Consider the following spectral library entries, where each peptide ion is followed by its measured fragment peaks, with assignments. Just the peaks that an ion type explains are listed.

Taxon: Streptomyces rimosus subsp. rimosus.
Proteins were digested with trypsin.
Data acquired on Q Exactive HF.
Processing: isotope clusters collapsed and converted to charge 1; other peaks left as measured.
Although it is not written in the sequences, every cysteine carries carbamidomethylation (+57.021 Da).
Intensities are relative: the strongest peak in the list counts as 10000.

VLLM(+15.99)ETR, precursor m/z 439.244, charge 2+
- 72.082|7256 immonium V
- 74.061|658 immonium T
- 84.045|563 immonium E-H2O
- 86.097|10000 immonium L/I
- 104.053|1216 immonium M
- 112.087|1676 immonium R-NH3
- 157.109|683 y1-H2O
- 158.093|1091 y1-NH3
- 175.120|5499 y1
- 185.165|4660 a2
- 213.161|1559 b2
- 276.167|918 y2
- 389.710|265 y6 2+
- 405.211|586 y3
- 488.248|823 y4-CH4SO
- 552.248|1558 y4
- 601.333|3568 y5-CH4SO
- 665.329|1911 y5
- 714.418|660 y6-CH4SO
- 778.422|279 y6
ID confidence: almost certain, 99%

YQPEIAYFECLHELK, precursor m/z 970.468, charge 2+
- 136.076|7788 immonium Y
- 147.113|953 y1
- 260.197|640 y2
- 275.102|1790 b2-NH3
- 292.130|3386 b2
- 340.186|3396 internal PEI
- 355.161|428 internal QPE
- 371.232|629 y3-H2O
- 411.226|1537 internal PEIA
- 526.300|1548 y4
- 574.291|692 internal PEIAY
- 721.353|499 internal PEIAYF
- 799.415|1323 y6
- 847.404|589 b7-H2O
- 928.455|1367 y7
- 1075.528|3438 y8
- 1238.586|5083 y9
- 1309.626|5278 y10
- 1422.712|2693 y11
- 1648.806|10000 y13
ID confidence: almost certain, 99%